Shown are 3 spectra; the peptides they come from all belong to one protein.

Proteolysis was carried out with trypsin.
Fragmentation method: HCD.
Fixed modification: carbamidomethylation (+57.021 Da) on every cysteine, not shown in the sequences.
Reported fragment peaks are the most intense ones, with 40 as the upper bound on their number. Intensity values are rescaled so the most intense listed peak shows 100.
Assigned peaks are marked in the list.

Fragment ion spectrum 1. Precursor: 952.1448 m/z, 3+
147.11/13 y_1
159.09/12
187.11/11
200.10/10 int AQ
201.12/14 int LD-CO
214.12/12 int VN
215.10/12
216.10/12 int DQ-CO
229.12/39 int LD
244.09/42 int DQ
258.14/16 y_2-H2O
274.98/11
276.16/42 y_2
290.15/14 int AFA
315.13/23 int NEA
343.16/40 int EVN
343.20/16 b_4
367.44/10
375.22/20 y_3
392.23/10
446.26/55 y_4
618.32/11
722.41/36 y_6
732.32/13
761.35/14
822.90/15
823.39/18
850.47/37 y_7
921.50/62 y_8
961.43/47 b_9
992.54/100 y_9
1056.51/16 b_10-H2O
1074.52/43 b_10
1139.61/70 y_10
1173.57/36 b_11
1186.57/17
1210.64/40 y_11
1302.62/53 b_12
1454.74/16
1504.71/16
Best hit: AGLTLDQM[+15.9949]DLVEVNEAFAAQYLAVEK (99%)

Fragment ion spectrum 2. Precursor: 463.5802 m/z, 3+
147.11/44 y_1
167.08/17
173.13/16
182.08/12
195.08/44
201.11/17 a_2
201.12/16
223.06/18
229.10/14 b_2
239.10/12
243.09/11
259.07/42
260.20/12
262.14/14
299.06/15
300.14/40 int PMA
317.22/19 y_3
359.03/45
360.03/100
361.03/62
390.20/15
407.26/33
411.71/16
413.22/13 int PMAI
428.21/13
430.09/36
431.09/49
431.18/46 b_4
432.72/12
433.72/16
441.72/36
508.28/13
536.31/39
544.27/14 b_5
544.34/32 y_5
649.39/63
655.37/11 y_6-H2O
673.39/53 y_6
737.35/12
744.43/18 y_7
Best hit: MPMAITAENLAVK (99%)

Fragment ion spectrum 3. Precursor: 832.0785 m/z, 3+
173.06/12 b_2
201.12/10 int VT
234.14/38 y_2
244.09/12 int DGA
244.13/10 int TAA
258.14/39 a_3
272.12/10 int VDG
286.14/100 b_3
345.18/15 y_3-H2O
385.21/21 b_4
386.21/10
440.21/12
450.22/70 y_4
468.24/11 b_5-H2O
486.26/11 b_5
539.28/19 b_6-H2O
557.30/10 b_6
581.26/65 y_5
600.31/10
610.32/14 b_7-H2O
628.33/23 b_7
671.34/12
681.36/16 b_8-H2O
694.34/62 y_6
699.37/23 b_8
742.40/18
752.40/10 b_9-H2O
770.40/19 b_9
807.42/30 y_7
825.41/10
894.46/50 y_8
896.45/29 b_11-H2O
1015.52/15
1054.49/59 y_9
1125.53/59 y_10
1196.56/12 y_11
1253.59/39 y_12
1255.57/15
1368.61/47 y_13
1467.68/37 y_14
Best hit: DGIVTAAAASGIVDGAACSLLMSESK (99%)

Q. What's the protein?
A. Beta-ketoadipyl CoA thiolase (B9G79_16285, A0A1Z3NC13, Bdellovibrio bacteriovorus).

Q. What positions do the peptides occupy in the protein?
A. MPMAITAENLAVK (156-168), DGIVTAAAASGIVDGAACSLLMSESK (239-264), AGLTLDQMDLVEVNEAFAAQYLAVEK (304-329).

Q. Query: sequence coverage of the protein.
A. Residues covered: 65; residues in the protein: 393; coverage: 17%.